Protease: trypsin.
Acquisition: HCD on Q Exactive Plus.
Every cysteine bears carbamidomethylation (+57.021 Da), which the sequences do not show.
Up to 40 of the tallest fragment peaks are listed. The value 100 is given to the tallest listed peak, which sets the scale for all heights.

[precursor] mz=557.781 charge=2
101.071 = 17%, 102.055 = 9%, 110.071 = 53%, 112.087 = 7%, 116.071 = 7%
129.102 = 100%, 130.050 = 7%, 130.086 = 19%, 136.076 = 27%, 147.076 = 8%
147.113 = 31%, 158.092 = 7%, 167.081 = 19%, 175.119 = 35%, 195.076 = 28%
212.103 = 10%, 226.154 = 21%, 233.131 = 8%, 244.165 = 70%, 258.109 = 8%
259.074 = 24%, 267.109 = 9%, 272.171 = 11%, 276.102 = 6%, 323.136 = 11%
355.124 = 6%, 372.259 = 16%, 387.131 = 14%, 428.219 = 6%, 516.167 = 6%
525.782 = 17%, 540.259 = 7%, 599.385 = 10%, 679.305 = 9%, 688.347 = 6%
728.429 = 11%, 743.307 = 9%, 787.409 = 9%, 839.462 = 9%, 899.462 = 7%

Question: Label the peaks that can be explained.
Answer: y1 = 147.11, y2 = 244.17, y3 = 372.26, y5 = 599.39, y6 = 728.43, b2 = 259.07, b3 = 387.13, b6 = 743.31, y1-H2O = 129.10, y1-NH3 = 130.09, y2-H2O = 226.15, y7-NH3 = 839.46, b2-CH4SO = 195.08, b3-CH4SO = 323.14, b6-CH4SO = 679.31, p-CH4SO(2+) = 525.78, imm Q = 101.07, imm E = 102.06

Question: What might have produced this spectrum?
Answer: (pyro)-QM(ox)QENLKPK - 99%

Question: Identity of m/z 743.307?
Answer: It is b6 at m/z 743.307: the first 6 residues (QMQENL), charge 1+.

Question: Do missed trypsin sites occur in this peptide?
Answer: Count: 0.

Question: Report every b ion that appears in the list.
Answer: b2, b3 and b6.